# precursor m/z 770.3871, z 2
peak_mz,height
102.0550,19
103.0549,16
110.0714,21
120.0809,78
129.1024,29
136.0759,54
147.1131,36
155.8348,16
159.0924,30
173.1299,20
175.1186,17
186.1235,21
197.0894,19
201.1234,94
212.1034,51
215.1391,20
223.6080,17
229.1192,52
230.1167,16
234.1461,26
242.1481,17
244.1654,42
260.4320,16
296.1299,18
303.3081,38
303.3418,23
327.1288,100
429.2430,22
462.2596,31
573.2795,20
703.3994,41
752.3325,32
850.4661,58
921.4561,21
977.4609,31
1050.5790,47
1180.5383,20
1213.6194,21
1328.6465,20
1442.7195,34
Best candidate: PNDYSIFLQDLSK
Posterior probability: 0.99
Theoretical neutral mass: 1538.7617 Da; Precursor error: -1.3 ppm; Share of listed intensity explained: 60%; Measured neutral mass: 1538.760 Da; Specificity: one end was not made by the enzyme; Residues whose order the peaks leave open: S5-I6, L8-Q9, D10-L11
Matched peaks: 120.0809 (imm(F)), 129.1024 (y1-H2O), 136.0759 (imm(Y)), 147.1131 (y1), 173.1299 (internal SI-CO), 201.1234 (internal SI), 212.1034 (b2), 229.1192 (internal DL), 234.1461 (y2), 242.1481 (internal LQ), 327.1288 (b3), 462.2596 (y4), 573.2795 (y5-NH3), 703.3994 (y6), 850.4661 (y7), 1050.5790 (y9), 1442.7195 (y12)

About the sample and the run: Proteolytic enzyme: trypsin. The spectra were recorded with HCD fragmentation.